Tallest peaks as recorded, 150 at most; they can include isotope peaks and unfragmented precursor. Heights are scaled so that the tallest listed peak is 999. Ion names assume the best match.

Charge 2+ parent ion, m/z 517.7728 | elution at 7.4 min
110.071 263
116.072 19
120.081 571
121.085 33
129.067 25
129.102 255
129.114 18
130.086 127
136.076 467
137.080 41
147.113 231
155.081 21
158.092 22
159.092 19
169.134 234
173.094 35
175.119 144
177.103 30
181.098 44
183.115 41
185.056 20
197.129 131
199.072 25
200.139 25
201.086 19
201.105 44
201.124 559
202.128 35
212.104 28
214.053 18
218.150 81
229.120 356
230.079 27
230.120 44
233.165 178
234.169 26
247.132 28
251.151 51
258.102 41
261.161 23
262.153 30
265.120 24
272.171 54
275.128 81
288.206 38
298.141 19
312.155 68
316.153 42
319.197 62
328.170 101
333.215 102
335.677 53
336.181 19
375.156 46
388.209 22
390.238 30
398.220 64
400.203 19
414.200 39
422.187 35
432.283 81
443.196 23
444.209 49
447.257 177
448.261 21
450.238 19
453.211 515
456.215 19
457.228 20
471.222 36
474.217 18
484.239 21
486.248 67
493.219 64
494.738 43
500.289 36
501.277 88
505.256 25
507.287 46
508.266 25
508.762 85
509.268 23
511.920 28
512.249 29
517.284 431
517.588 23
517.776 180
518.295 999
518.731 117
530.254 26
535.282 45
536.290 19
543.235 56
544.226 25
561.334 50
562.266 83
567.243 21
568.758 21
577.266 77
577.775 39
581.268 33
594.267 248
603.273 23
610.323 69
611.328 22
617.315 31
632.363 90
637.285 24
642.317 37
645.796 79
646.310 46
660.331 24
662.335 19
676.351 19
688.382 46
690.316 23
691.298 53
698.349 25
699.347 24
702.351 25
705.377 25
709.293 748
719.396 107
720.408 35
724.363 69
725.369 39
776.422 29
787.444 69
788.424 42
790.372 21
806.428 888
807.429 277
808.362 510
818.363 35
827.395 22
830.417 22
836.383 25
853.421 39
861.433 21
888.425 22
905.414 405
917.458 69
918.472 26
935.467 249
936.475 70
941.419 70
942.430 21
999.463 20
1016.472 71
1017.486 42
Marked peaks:
y1 +K: 147.113
y3 +SV: 333.215
y4 +V: 432.283
y5 +E: 561.334
y6 +A: 632.363
y7 +S: 719.396
y8 +S: 806.428
y9 +E: 935.467
b2 +VE: 229.120
b3 +S: 316.153
b5 +SA: 474.217
b6 +E: 603.273
b9 +VSV: 888.425
y1-H2O: 129.102
y1-NH3: 130.086
y8-H2O: 788.424
y9-H2O: 917.458
b3-H2O: 298.141
b5-H2O: 456.215
a2: 201.124
precursor-H2O++: 508.762
precursor++: 517.776
a2 isotope: 202.128
precursor-H2O++ isotope: 509.268
y8 isotope: 807.429
y9 isotope: 936.475
Sequences that fit: {"VESSAEVSVK": 0.99}
PTMs: none | Intensity explained: 28% | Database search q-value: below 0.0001 | Order taken from the database: S8-V9
Looks chimeric with: FLHHYENYGATAK (3+, m/z 517.58): y2 218.150, b2 261.161, y3 319.197, y4 390.238, b3 398.220, y5 447.257, b4 535.282, y6 610.323, y7 724.363, y9 1016.472

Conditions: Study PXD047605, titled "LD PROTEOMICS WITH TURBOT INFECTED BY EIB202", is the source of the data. The sample comes from Scophthalmus maximus. Sample conditions: material: liver lipid droplets; time: 48 hours post-injection; treatment: PBS injection (control). Cleaved with trypsin. MS/MS on Q Exactive HF, fragmentation by HCD.